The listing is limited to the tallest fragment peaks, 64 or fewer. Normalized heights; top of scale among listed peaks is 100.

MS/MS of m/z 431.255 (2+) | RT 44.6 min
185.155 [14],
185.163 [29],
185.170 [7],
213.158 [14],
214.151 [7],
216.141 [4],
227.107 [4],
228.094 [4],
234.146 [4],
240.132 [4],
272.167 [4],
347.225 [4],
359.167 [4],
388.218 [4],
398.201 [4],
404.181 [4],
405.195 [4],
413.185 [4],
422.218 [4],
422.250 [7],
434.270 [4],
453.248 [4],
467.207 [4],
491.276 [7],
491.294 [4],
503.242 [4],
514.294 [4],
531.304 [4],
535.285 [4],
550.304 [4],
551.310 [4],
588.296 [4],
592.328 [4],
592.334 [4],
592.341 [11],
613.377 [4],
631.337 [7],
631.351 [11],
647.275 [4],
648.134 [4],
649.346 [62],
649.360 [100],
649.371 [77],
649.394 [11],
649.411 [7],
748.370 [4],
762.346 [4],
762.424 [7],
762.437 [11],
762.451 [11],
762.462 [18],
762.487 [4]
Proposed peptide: VLGTGSLSK
Confidence in the match: almost certain, 99%
Elemental formula: C37H68N10O13; Bonds covered: 7 of 8; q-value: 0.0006; Taxon: Chlamydomonas reinhardtii; Precursor neutral mass: 860.495 Da
Fragment annotation: [(649.346, "y7"), (185.163, "a2"), (213.158, "b2"), (762.437, "y8"), (422.250, "parent-H2O++"), (491.276, "y5"), (631.337, "y7-H2O"), (234.146, "y2"), (347.225, "y3"), (434.270, "y4"), (592.328, "y6")]

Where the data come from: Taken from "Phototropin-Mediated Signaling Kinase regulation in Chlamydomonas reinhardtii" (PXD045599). Derived from Chlamydomonas reinhardtii. The proteins underwent trypsin digestion. Tandem mass spectra were obtained on TripleTOF 5600.